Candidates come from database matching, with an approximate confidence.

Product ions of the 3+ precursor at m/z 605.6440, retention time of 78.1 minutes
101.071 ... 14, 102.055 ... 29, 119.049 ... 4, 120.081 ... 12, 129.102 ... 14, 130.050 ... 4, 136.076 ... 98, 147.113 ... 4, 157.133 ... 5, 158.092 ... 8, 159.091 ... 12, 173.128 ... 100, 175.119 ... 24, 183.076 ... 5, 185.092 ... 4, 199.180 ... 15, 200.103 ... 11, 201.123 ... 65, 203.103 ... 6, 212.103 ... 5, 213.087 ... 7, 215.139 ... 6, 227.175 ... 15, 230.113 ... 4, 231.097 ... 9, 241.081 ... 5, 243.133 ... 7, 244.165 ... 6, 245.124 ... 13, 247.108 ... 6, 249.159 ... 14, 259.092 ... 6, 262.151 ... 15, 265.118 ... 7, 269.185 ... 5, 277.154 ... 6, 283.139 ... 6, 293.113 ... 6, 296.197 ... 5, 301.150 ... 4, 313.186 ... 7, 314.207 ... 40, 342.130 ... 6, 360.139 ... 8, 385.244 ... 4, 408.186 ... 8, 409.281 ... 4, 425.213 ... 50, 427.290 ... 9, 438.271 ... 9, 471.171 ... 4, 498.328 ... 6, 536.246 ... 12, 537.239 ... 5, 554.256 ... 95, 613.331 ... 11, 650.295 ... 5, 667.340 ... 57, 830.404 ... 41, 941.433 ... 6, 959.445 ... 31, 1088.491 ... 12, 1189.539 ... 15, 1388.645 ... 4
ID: SLLLAQTEEYIEYSR
Assignment confidence: 0.99
Molecular formula: C81H127N19O28 | Error: +0.2 ppm | Backbone bonds with an ion: 13 of 14 | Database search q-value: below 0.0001 | Protein match: Pre-mRNA-splicing factor Slu7 (Slu7, Q9VAQ7) | Position in protein: 359-373
Fragment matches: 101.07 (immonium Q) | 102.06 (immonium E) | 136.08 (immonium Y) | 158.09 (y1-NH3+) | 173.13 (a2+) | 175.12 (y1+) | 199.18 (int(LL-CO)) | 200.10 (int(AQ)) | 201.12 (b2+) | 203.10 (int(TE-CO)) | 212.10 (int(QT-H2O)) | 213.09 (int(TE-H2O)) | 215.14 (int(IE-CO)) | 227.18 (int(LL)) | 230.11 (int(QT)) | 231.10 (int(TE)) | 241.08 (int(EE-H2O)) | 243.13 (int(IE)) | 245.12 (y2-NH3+) | 249.16 (int(YI-CO)) | 259.09 (int(EE)) | 262.15 (y2+) | 265.12 (int(EY-CO)) | 277.15 (int(YI)) | 283.14 (int(AQT-H2O)) | 293.11 (int(EY)) | 296.20 (b3-H2O+) | 301.15 (int(AQT)) | 313.19 (int(LAQ)) | 314.21 (b3+) | 342.13 (int(TEE-H2O)) | 360.14 (int(TEE)) | 408.19 (y3-NH3+) | 409.28 (b4-H2O+) | 425.21 (y3+) | 427.29 (b4+) | 498.33 (b5+) | 536.25 (y4-H2O+) | 554.26 (y4+) | 650.30 (y10-H2O++) | 667.34 (y5+) | 830.40 (y6+) | 941.43 (y7-H2O+) | 959.45 (y7+) | 1088.49 (y8+) | 1189.54 (y9+)

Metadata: The biological source of the sample is Drosophila melanogaster. Enzyme: trypsin. These are HCD spectra acquired on Q Exactive.